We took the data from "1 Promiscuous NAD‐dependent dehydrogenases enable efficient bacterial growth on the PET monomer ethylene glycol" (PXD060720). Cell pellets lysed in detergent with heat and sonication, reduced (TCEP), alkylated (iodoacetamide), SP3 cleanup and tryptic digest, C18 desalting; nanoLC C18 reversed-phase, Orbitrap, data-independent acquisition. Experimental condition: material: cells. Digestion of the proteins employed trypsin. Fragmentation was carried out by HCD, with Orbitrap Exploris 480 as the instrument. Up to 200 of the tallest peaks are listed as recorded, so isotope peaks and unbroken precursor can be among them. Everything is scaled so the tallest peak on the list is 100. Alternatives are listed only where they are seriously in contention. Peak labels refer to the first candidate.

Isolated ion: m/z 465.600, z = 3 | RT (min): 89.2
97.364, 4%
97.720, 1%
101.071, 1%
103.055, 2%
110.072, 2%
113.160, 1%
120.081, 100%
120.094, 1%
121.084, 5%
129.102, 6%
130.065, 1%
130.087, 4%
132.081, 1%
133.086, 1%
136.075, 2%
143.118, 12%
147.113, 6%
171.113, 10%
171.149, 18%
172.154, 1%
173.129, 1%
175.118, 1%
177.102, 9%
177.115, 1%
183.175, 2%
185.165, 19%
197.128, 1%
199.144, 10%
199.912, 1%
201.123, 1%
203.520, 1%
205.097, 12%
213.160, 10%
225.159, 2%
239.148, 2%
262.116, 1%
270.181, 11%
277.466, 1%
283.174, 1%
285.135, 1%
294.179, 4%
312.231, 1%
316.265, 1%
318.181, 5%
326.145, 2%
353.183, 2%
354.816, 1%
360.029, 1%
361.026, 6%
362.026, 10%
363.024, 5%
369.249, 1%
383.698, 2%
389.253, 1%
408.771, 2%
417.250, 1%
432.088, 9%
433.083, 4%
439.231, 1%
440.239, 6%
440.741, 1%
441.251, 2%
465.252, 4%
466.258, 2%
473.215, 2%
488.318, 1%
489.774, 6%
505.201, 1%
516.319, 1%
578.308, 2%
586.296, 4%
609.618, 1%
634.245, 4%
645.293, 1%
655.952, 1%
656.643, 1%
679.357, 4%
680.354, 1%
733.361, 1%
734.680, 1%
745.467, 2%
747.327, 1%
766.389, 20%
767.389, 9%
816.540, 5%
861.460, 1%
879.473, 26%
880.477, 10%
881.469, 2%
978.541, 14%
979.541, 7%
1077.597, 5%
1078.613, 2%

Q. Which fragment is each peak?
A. 110.072 is H immonium, 120.081 is F immonium, 121.084 is F immonium+i, 129.102 is y1-H2O, 130.087 is y1-NH3, 143.118 is internal-GI-CO, 147.113 is y1, 171.113 is internal-GI, 171.149 is internal-VV-CO, 172.154 is internal-VV-CO+i, 173.129 is internal-LS-CO, 177.102 is a2, 185.165 is internal-IV-CO, 199.144 is internal-VV, 201.123 is internal-LS, 205.097 is b2, 213.160 is internal-IV, 270.181 is internal-GIV, 285.135 is internal-HF, 294.179 is y2, 312.231 is internal-IVV, 318.181 is b3, 326.145 is internal-STH, 369.249 is internal-GIVV, 383.698 is y6^2, 389.253 is a4, 417.250 is b4, 439.231 is internal-LSTH, 440.239 is y7^2, 440.741 is y7^2+i, 441.251 is y3, 473.215 is internal-STHF, 489.774 is y8^2, 516.319 is b5, 578.308 is y4, 679.357 is y5, 680.354 is y5+i, 766.389 is y6, 767.389 is y6+i, 861.460 is y7-H2O, 879.473 is y7, 880.477 is y7+i, 978.541 is y8, 979.541 is y8+i

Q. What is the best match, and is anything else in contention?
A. FGIVVLSTHFFK
Probability correct: 99%

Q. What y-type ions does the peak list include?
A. y1, y2, y3, y4, y5, y6, y7 and y8.

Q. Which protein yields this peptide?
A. NAD(+) hydrolase PdTIR (Pden_0113, A1AY86), residues 221 to 232.

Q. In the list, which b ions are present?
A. b2, b3, b4 and b5.

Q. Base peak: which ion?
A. m/z 120.081: F immonium, the immonium ion of phenylalanine.